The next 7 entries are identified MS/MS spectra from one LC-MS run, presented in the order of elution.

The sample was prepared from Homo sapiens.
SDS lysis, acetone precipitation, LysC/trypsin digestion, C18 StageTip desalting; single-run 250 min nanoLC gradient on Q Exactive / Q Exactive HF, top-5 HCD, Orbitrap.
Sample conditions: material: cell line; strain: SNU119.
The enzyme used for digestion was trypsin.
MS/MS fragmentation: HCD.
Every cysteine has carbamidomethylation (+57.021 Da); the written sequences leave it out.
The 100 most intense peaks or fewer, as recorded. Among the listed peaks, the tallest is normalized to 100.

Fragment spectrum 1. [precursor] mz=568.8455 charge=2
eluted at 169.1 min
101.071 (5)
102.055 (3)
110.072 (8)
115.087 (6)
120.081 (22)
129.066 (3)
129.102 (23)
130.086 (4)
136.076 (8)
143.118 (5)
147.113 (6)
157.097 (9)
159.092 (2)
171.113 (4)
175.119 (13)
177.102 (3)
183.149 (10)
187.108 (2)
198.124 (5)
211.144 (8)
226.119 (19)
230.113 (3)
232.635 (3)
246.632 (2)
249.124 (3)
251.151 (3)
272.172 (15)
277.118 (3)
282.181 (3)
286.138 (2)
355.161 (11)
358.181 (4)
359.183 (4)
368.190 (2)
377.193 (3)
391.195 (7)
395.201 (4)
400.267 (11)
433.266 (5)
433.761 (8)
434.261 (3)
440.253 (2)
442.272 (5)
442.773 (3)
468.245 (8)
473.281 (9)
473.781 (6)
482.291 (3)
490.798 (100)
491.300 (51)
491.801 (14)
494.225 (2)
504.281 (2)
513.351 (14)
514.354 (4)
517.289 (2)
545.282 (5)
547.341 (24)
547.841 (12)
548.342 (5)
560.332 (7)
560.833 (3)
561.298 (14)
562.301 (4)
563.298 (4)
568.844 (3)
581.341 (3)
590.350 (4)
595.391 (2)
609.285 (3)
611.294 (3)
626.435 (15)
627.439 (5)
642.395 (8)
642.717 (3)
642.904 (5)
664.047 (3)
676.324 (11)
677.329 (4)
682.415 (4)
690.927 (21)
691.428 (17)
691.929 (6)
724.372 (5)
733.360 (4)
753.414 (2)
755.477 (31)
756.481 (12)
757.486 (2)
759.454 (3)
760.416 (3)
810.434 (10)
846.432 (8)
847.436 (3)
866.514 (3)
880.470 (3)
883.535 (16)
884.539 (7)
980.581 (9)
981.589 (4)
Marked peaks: 175.119 (y1 +R), 272.172 (y2 +P), 400.267 (y3 +K), 513.351 (y4 +L), 626.435 (y5 +L), 755.477 (y6 +E), 883.535 (y7 +Q), 442.272 (y7(2+)), 980.581 (y8 +P), 490.798 (y8(2+)), 157.097 (b1 +(carb)-L), 866.514 (y7-17), 433.761 (y7-17(2+)), 494.225 (b4-17), 129.102 (a1), 560.332 (precursor-17(2+)), 568.844 (precursor(2+)), 198.124 (internal PQ-28), 226.119 (internal PQ), 355.161 (internal PQE), 468.245 (internal PQEL), 101.071 (imm. Q), 102.055 (imm. E), 434.261 (y7-17(2+) iso1), 442.773 (y7(2+) iso1), 491.300 (y8(2+) iso1), 491.801 (y8(2+) iso2), 514.354 (y4 iso1), 560.833 (precursor-17(2+) iso1), 627.439 (y5 iso1), 756.481 (y6 iso1), 757.486 (y6 iso2), 884.539 (y7 iso1), 981.589 (y8 iso1)
Likeliest peptide: (carb)-LPQELLKPR
P(correct): 99%
Elemental formula: C51H89N15O14

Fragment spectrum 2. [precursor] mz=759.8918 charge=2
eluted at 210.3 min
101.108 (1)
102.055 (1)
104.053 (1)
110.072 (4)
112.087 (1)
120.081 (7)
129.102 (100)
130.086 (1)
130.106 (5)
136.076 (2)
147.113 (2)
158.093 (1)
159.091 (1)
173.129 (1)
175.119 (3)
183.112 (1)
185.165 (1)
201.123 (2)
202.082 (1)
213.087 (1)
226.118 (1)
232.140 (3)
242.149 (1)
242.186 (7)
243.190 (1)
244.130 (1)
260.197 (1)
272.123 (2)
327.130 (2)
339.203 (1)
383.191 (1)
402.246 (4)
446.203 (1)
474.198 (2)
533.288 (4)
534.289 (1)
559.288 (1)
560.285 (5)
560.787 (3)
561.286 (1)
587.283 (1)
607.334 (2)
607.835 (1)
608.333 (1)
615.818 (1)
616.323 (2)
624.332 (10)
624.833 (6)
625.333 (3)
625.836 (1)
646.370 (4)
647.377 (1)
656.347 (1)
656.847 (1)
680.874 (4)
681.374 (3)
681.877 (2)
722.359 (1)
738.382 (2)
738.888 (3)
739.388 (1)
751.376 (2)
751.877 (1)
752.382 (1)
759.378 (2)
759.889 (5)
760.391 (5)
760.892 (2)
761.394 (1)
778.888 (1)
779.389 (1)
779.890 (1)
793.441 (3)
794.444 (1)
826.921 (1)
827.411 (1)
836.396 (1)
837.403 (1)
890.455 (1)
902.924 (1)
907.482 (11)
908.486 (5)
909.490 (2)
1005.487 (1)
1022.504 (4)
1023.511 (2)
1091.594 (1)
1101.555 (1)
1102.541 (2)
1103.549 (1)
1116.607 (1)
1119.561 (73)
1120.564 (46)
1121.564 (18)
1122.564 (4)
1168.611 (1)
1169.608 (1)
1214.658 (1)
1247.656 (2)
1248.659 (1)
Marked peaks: 175.119 (y1 +R), 232.140 (y2 +G), 402.246 (y4 +GI), 533.288 (y5 +M), 646.370 (y6 +L), 793.441 (y7 +F), 907.482 (y8 +N), 1022.504 (y9 +D), 1119.561 (y10 +P), 560.285 (y10(2+)), 1247.656 (y11 +K), 624.332 (y11(2+)), 680.874 (y12(2+) +I), 272.123 (b2 +(carb)-DI), 158.093 (y1-17), 890.455 (y8-17), 1005.487 (y9-17), 1101.555 (y10-18), 1102.541 (y10-17), 615.818 (y11-17(2+)), 383.191 (b3-17), 244.130 (a2), 751.376 (precursor-17(2+)), 759.889 (precursor(2+)), 213.087 (internal PD), 242.186 (internal IK), 327.130 (internal PDN), 474.198 (internal PDNF), 587.283 (internal PDNFL), 101.108 (imm. K), 104.053 (imm. M), 112.087 (imm. R-17), 120.081 (imm. F), 243.190 (internal IK iso1), 534.289 (y5 iso1), 560.787 (y10(2+) iso1), 561.286 (y10(2+) iso2), 616.323 (y11-17(2+) iso1), 624.833 (y11(2+) iso1), 625.333 (y11(2+) iso2), 625.836 (y11(2+) iso3), 647.377 (y6 iso1), 681.374 (y12(2+) iso1), 681.877 (y12(2+) iso2), 751.877 (precursor-17(2+) iso1), 752.382 (precursor-17(2+) iso2), 760.391 (precursor(2+) iso1), 760.892 (precursor(2+) iso2), 761.394 (precursor(2+) iso3), 794.444 (y7 iso1), 908.486 (y8 iso1), 909.490 (y8 iso2), 1023.511 (y9 iso1), 1103.549 (y10-17 iso1), 1120.564 (y10 iso1), 1121.564 (y10 iso2), 1122.564 (y10 iso3), 1248.659 (y11 iso1)
Likeliest peptide: (carb)-DIKPDNFLMGIGR
P(correct): 99%
Elemental formula: C66H107N19O20S

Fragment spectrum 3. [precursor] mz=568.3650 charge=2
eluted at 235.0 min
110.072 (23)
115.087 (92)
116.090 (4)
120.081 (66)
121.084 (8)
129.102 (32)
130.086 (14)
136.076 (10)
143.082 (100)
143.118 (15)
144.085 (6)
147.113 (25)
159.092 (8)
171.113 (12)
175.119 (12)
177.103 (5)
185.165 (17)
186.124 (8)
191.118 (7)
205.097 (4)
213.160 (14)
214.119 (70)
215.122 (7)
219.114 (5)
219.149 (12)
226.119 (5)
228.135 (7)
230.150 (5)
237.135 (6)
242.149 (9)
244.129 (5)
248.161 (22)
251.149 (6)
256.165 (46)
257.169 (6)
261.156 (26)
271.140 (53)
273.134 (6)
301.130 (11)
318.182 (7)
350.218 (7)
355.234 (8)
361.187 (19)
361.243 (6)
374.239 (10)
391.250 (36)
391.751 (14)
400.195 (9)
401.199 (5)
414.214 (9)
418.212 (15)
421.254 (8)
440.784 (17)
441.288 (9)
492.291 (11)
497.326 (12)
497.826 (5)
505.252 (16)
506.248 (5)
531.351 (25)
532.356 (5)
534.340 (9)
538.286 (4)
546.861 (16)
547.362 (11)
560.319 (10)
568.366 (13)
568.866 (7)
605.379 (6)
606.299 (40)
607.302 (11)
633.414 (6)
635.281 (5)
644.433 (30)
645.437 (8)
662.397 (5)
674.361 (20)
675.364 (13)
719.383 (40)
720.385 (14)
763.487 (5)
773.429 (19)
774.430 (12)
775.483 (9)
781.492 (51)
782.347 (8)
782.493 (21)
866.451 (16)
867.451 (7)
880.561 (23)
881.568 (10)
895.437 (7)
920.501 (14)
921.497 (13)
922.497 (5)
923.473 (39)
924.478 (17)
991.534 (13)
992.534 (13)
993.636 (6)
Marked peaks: 147.113 (y1 +K), 248.161 (y2 +T), 361.243 (y3 +L), 531.351 (y5 +GL), 644.433 (y6 +L), 781.492 (y7 +H), 391.250 (y7(2+)), 880.561 (y8 +V), 440.784 (y8(2+)), 993.636 (y9 +L), 497.326 (y9(2+)), 143.082 (b1 +(carb)-V), 256.165 (b2 +L), 355.234 (b3 +V), 492.291 (b4 +H), 605.379 (b5 +L), 662.397 (b6 +G), 775.483 (b7 +L), 129.102 (y1-18), 130.086 (y1-17), 230.150 (y2-18), 763.487 (y7-18), 115.087 (a1), 568.366 (precursor(2+)), 350.218 (internal LVH), 421.254 (internal HLGL), 110.072 (imm. H), 116.090 (a1 iso1), 144.085 (b1 iso1), 257.169 (b2 iso1), 391.751 (y7(2+) iso1), 441.288 (y8(2+) iso1), 497.826 (y9(2+) iso1), 532.356 (y5 iso1), 568.866 (precursor(2+) iso1), 645.437 (y6 iso1), 782.493 (y7 iso1), 881.568 (y8 iso1)
Likeliest peptide: (carb)-VLVHLGLLTK
P(correct): 99%
Elemental formula: C53H94N14O13

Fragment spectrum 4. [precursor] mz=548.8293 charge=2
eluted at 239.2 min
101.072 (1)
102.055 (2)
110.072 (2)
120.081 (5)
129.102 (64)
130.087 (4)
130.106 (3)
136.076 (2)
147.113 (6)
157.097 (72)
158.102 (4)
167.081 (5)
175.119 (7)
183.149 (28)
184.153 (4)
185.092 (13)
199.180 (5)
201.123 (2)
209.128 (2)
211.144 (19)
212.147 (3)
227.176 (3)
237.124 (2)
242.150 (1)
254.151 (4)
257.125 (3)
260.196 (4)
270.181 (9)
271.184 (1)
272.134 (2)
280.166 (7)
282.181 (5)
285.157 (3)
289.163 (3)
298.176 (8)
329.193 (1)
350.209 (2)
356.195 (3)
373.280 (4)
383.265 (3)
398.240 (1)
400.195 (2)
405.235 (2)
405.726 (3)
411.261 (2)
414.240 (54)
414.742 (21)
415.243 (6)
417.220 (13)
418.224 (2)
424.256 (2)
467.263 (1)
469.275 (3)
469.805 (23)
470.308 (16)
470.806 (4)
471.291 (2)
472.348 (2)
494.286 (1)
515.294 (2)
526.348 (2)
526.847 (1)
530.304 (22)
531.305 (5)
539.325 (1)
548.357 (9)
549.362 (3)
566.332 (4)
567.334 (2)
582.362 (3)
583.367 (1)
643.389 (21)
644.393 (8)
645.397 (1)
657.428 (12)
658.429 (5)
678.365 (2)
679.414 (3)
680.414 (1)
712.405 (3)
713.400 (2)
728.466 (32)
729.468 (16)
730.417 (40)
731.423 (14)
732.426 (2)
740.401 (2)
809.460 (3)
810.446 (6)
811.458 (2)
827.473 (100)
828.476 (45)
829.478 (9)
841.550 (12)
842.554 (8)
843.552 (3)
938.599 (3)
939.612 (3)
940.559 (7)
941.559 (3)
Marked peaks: 175.119 (y1 +R), 289.163 (y2 +N), 417.220 (y3 +Q), 530.304 (y4 +L), 643.389 (y5 +L), 730.417 (y6 +S), 827.473 (y7 +P), 414.240 (y7(2+)), 940.559 (y8 +L), 157.097 (b1 +(carb)-I), 270.181 (b2 +L), 272.134 (y2-17), 400.195 (y3-17), 712.405 (y6-18), 713.400 (y6-17), 809.460 (y7-18), 810.446 (y7-17), 405.235 (y7-18(2+)), 405.726 (y7-17(2+)), 129.102 (a1), 167.081 (internal PS-18), 183.149 (internal LP-28), 185.092 (internal PS), 199.180 (internal LL-28), 201.123 (internal SL), 211.144 (internal LP), 227.176 (internal LL), 242.150 (internal LQ), 280.166 (internal LPS-18), 298.176 (internal LPS), 356.195 (internal LQN), 411.261 (internal LPSL), 469.275 (internal LLQN), 101.072 (imm. Q), 130.106 (a1 iso1), 158.102 (b1 iso1), 184.153 (internal LP-28 iso1), 212.147 (internal LP iso1), 271.184 (b2 iso1), 414.742 (y7(2+) iso1), 415.243 (y7(2+) iso2), 418.224 (y3 iso1), 531.305 (y4 iso1), 644.393 (y5 iso1), 645.397 (y5 iso2), 731.423 (y6 iso1), 732.426 (y6 iso2), 828.476 (y7 iso1), 829.478 (y7 iso2), 941.559 (y8 iso1)
Likeliest peptide: (carb)-ILPSLLQNR
P(correct): 99%
Elemental formula: C48H85N15O14

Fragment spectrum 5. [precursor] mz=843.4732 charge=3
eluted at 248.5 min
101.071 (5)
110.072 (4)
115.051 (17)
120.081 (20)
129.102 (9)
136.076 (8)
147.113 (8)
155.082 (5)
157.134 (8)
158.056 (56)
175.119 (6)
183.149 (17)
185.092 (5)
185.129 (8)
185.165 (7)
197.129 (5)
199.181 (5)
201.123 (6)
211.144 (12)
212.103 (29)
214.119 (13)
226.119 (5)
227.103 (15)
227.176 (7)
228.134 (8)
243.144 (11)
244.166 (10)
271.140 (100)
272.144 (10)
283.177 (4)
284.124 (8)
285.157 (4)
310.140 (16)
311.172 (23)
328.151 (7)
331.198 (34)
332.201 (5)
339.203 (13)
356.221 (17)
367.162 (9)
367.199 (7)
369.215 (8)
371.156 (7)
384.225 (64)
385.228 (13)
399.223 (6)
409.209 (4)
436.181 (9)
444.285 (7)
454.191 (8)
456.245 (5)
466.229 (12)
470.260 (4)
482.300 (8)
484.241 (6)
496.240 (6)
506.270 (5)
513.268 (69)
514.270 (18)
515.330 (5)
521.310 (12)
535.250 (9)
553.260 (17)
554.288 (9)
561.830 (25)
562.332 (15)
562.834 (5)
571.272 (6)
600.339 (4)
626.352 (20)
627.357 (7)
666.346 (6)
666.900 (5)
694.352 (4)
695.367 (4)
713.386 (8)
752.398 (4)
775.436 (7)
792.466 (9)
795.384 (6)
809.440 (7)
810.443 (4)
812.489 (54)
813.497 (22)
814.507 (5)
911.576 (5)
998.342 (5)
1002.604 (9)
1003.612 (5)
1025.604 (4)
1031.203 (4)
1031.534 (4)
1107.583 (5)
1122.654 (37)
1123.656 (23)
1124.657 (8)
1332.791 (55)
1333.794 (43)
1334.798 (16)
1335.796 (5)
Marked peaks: 147.113 (y1 +K), 331.198 (y3 +PS), 444.285 (y4 +L), 812.489 (y8), 1025.604 (y10 +NV), 1122.654 (y11 +P), 561.830 (y11(2+)), 1332.791 (y13 +PL), 666.900 (y13(2+)), 158.056 (b1 +(carb)-N), 271.140 (b2 +L), 384.225 (b3 +L), 513.268 (b4 +E), 626.352 (b5 +I), 713.386 (b6 +S), 129.102 (y1-18), 367.199 (b3-17), 496.240 (b4-17), 695.367 (b6-18), 752.398 (b7-18), 243.144 (a2), 155.082 (internal GP), 157.134 (internal IA-28), 183.149 (internal PL-28), 185.092 (internal PS), 185.129 (internal IA), 197.129 (internal VP), 199.181 (internal LL-28), 201.123 (internal IS), 211.144 (internal PL), 212.103 (internal PN), 214.119 (internal NV), 227.103 (internal PE), 227.176 (internal LL), 284.124 (internal GPE), 310.140 (internal PET-18), 311.172 (internal PNV), 328.151 (internal PET), 356.221 (internal LLE), 369.215 (internal PSIA), 371.156 (internal SGPE), 482.300 (internal PSIAL), 521.310 (internal PLPNV), 272.144 (b2 iso1), 332.201 (y3 iso1), 385.228 (b3 iso1), 514.270 (b4 iso1), 562.332 (y11(2+) iso1), 562.834 (y11(2+) iso2), 627.357 (b5 iso1), 813.497 (y8 iso1), 814.507 (y8 iso2), 1123.656 (y11 iso1), 1124.657 (y11 iso2), 1333.794 (y13 iso1), 1334.798 (y13 iso2), 1335.796 (y13 iso3)
Likeliest peptide: (carb)-NLLEISGPETVPLPNVPSIALPSK
P(correct): 99%
Elemental formula: C114H190N28O36

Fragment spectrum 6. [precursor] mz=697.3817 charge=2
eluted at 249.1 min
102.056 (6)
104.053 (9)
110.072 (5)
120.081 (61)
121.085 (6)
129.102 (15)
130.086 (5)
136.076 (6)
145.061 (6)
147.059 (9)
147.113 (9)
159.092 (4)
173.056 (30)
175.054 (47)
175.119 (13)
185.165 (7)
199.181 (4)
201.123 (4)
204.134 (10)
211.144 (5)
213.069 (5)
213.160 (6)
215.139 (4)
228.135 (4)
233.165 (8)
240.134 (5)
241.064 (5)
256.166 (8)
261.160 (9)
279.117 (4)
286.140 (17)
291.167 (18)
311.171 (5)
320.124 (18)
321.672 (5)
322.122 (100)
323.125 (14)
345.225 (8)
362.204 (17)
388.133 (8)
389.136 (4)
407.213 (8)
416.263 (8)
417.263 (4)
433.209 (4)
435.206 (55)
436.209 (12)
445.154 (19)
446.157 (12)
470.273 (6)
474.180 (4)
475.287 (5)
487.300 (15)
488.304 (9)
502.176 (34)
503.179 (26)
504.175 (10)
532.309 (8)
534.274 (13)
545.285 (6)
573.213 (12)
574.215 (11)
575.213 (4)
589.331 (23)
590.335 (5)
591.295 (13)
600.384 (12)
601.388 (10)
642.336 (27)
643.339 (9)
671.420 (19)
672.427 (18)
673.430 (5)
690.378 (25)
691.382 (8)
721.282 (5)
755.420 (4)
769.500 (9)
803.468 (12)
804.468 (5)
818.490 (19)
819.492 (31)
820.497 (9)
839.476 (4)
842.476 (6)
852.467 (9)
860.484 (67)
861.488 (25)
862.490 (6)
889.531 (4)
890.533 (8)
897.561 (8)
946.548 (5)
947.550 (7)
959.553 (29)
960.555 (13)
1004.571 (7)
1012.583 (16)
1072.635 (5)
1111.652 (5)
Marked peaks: 147.113 (y1 +K), 204.134 (y2 +G), 291.167 (y3 +S), 362.204 (y4 +A), 475.287 (y5 +I), 532.309 (y6 +G), 589.331 (y7 +G), 690.378 (y8 +T), 803.468 (y9 +L), 860.484 (y10 +G), 959.553 (y11 +V), 1072.635 (y12 +L), 175.054 (b1 +(carb)-M), 322.122 (b2 +F), 435.206 (b3 +L), 534.274 (b4 +V), 591.295 (b5 +G), 129.102 (y1-18), 130.086 (y1-17), 842.476 (y10-18), 147.059 (a1), 407.213 (a3), 145.061 (internal SG), 185.165 (internal LV-28), 213.160 (internal LV), 215.139 (internal LT), 228.135 (internal GGI), 233.165 (internal FL-28), 261.160 (internal FL), 104.053 (imm. M), 120.081 (imm. F), 121.085 (imm. F iso1), 323.125 (b2 iso1), 436.209 (b3 iso1), 590.335 (y7 iso1), 691.382 (y8 iso1), 804.468 (y9 iso1), 861.488 (y10 iso1), 862.490 (y10 iso2), 960.555 (y11 iso1)
Likeliest peptide: (carb)-MFLVGLTGGIASGK
P(correct): 99%
Elemental formula: C62H104N16O18S

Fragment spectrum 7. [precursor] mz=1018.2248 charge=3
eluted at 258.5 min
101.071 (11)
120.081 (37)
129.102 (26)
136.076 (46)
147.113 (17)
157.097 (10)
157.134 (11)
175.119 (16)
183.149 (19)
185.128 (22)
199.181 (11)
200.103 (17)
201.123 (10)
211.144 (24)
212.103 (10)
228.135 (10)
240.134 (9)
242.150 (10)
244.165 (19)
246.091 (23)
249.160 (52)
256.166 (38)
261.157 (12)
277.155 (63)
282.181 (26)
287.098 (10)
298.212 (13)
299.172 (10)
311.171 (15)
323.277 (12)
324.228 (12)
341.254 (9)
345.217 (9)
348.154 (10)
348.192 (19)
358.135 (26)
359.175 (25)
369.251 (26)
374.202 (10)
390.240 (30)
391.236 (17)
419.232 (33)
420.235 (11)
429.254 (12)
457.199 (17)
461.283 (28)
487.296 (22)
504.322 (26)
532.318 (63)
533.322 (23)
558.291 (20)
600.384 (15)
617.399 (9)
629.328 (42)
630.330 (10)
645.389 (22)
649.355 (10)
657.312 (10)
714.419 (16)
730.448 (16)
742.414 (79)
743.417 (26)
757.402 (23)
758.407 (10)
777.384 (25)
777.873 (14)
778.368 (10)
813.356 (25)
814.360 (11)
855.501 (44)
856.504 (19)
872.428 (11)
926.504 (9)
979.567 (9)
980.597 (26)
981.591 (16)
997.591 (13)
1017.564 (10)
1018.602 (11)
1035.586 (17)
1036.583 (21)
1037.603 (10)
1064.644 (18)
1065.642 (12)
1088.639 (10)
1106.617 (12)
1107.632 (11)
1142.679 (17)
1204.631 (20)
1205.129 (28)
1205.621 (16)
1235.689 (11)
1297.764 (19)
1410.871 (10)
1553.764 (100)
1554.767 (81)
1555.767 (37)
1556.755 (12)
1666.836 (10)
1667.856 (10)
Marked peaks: 147.113 (y1 +K), 757.402 (y6), 872.428 (y7 +D), 1553.764 (y13), 777.384 (y13(2+)), 1666.836 (y14 +I), 1204.631 (y21(2+)), 277.155 (b2 +LY), 390.240 (b3 +L), 532.318 (b5 +AA), 129.102 (y1-18), 249.160 (a2), 504.322 (a5), 256.166 (internal LAA), 282.181 (internal ALP), 298.212 (internal ALI), 324.228 (internal LPL), 348.154 (internal AFE), 348.192 (internal YLA), 369.251 (internal LAAL), 419.232 (internal YLAA), 558.291 (internal PLAFE), 629.328 (internal PLAFEA), 120.081 (imm. F), 136.076 (imm. Y), 420.235 (internal YLAA iso1), 533.322 (b5 iso1), 630.330 (internal PLAFEA iso1), 758.407 (y6 iso1), 1205.129 (y21(2+) iso1), 1205.621 (y21(2+) iso2), 1554.767 (y13 iso1), 1555.767 (y13 iso2)
Likeliest peptide: LYLAALPLAFEALIPNLDEIDHLSCIK
P(correct): 90%
Elemental formula: C142H226N32O40S